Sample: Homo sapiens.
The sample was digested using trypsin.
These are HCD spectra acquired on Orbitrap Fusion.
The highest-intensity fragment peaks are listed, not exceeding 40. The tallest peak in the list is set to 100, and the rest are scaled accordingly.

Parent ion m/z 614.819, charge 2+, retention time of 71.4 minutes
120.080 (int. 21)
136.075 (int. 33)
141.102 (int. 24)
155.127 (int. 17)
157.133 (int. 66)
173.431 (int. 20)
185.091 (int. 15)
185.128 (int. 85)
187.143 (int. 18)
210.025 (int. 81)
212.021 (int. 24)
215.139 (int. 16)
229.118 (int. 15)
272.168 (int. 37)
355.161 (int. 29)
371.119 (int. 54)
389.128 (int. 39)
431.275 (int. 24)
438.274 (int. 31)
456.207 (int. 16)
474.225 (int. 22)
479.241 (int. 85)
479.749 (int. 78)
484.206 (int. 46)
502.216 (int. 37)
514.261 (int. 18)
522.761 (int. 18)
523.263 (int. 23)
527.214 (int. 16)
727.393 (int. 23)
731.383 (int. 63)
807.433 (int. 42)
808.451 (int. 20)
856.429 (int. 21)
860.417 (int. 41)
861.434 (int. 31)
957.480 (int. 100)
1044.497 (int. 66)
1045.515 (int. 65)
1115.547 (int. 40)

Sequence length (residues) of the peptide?
The peptide is 11 residues long.

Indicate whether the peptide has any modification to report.
Yes - a heavy SILAC label on K11.

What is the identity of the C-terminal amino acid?
It is lysine (K).

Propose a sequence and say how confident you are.
IASPEGQDYLK(+8)
Estimated confidence: 99%

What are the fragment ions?
136.075: imm. Y
155.127: y1
157.133: a2
185.091: int(SP)
185.128: b2
431.275: y3
479.241: y8^2
522.761: y9^2
523.263: y9^2+i
527.214: int(PEGQD)
731.383: y6
860.417: y7
957.480: y8
1044.497: y9
1115.547: y10

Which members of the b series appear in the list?
b2.

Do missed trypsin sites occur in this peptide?
Zero.